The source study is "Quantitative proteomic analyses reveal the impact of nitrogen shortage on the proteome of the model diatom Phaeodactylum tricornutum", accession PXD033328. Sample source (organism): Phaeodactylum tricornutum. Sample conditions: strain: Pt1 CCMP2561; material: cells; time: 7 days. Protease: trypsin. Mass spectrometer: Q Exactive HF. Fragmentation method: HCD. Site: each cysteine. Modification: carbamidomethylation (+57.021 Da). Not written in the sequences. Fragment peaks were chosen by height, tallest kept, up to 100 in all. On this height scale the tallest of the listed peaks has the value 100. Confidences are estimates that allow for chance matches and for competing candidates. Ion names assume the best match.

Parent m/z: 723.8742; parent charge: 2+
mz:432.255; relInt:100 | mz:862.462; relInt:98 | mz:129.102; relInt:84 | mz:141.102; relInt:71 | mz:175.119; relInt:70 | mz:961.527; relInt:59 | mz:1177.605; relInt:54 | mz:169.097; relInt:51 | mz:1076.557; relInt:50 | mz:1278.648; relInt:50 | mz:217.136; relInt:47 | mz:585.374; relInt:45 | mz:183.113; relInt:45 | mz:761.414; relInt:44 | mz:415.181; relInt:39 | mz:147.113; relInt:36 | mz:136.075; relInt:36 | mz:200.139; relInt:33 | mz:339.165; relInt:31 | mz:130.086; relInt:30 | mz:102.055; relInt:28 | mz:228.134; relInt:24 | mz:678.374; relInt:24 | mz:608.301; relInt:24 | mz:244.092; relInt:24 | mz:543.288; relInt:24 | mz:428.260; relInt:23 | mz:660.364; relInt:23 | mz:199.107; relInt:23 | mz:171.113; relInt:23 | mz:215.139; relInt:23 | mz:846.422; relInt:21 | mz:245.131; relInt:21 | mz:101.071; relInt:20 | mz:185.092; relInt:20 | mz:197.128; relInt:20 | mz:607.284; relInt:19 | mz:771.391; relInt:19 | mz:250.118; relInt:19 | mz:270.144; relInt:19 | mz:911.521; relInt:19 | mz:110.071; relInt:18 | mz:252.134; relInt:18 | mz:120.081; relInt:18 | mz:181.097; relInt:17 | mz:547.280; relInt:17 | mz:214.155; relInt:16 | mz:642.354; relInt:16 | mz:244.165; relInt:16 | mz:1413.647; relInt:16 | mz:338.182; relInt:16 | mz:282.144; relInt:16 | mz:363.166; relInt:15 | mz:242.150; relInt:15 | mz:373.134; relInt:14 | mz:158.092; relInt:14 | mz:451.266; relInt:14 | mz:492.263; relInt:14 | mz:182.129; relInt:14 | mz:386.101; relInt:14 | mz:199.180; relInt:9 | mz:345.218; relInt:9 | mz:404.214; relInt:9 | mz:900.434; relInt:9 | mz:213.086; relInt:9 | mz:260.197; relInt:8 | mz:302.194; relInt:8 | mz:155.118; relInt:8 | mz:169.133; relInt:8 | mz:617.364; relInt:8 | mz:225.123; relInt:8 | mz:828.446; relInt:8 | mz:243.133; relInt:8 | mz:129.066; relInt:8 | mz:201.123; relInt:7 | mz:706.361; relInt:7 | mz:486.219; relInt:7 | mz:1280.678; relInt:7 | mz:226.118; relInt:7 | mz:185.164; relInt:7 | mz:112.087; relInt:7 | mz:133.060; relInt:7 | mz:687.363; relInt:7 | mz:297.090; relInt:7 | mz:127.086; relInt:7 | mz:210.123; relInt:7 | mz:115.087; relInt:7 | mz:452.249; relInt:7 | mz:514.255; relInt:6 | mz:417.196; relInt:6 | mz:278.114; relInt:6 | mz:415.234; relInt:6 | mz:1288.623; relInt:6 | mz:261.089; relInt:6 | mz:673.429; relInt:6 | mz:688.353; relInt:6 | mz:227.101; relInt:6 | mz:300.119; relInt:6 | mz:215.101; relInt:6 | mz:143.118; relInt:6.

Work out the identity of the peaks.
y1 = 175.119 | y3 = 345.218 | y4 = 432.255 | y5 = 547.280 | y6 = 660.364 | y7 = 761.414 | y8 = 862.462 | y9 = 961.527 | y10 = 1076.557 | y11 = 1177.605 | y12 = 1278.648 | y13^2 = 688.353 | b2 = 169.097 | b3 = 270.144 | b5 = 486.219 | y1-17 = 158.092 | y4-17 = 415.234 | y6-18 = 642.354 | b3-18 = 252.134 | a2 = 141.102 | a3 = 242.150 | int(PTTD) = 415.181 | int(TTDV) = 417.196 | imm R-17 = 112.087

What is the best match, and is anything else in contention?
APTTDVTTLDSGLR, 99%

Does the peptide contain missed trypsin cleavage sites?
No site was missed.